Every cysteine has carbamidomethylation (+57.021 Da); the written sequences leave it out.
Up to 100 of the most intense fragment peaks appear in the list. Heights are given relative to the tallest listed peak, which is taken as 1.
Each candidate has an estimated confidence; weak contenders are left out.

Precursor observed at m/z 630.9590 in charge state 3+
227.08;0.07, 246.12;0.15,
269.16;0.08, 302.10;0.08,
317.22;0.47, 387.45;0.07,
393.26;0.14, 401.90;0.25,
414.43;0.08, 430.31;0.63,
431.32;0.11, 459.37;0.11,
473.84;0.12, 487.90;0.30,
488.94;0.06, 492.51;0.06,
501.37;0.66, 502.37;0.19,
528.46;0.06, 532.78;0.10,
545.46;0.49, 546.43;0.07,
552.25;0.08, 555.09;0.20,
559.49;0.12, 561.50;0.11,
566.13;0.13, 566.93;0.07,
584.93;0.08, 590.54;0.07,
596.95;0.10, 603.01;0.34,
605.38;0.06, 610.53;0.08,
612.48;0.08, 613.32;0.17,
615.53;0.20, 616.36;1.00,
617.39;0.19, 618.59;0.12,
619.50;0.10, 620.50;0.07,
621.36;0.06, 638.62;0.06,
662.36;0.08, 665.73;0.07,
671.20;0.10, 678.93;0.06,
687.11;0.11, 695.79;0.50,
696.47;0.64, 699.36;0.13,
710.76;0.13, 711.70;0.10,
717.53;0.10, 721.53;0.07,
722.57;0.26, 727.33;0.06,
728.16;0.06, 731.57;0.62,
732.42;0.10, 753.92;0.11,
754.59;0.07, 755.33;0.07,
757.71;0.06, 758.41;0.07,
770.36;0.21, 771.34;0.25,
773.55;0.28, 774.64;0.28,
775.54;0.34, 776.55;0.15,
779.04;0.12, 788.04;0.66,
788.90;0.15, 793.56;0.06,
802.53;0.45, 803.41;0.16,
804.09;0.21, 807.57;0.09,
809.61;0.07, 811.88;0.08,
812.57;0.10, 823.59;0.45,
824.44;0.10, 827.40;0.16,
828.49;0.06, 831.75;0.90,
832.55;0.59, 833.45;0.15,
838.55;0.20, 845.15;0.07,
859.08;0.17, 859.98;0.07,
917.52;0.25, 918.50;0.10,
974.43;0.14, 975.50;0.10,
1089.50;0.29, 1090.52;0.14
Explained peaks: 246.12 (y2+ +AR) | 317.22 (y3+ +A) | 430.31 (y4+ +L) | 501.37 (y5+ +A) | 616.36 (y6+ +D) | 802.53 (y7+ +W) | 401.90 (y7++) | 917.52 (y8+ +D) | 459.37 (y8++) | 532.78 (y9++ +F) | 561.50 (y10++ +G) | 596.95 (y11++ +A) | 811.88 (y14++ +PWF) | 269.16 (b2+ +MH) | 552.25 (b4+ +PW) | 699.36 (b5+ +F) | 770.36 (b6+ +A) | 827.40 (b7+ +G) | 974.43 (b8+ +F) | 487.90 (b8++) | 1089.50 (b9+ +D) | 545.46 (b9++) | 695.79 (b11++ +WD) | 731.57 (b12++ +A) | 788.04 (b13++ +L) | 823.59 (b14++ +A) | 859.08 (b15++ +A) | 779.04 (b13-H2O++) | 431.32 (y4+ M+1) | 502.37 (y5+ M+1) | 617.39 (y6+ M+1) | 803.41 (y7+ M+1) | 828.49 (b7+ M+1) | 918.50 (y8+ M+1) | 975.50 (b8+ M+1) | 1090.52 (b9+ M+1)
Likeliest peptide: MHPWFAGFDWDALAAR
Chance of being right: 99%
Not ruled out: none close
Chemical formula: C90H119N23O21S
Theoretical neutral mass: 1889.8672 Da
Matched intensity: 52%
Cleavages seen: 13 of 15
Source protein: cGMP-dependent protein kinase (CHLRE_12g493250v5, A8JDQ7)
Residues: 656-671
Species: Chlamydomonas reinhardtii
Order taken from the database: M1-H2, P3-W4

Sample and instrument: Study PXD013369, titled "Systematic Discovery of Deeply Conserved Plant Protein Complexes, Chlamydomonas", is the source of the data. Source organism: Chlamydomonas reinhardtii. Conditions of this sample: run type: fraction series; strain: UTEX 2337 (cell wall-less); material: whole cells; extract: nuclear extract (CelLytic PN kit); method: size exclusion fractionation (BioSep-SEC-s4000), Orbitrap Fusion; fraction: 34. The peptides result from digestion with trypsin. Low-resolution MS/MS; allow 0.5 m/z on fragment masses.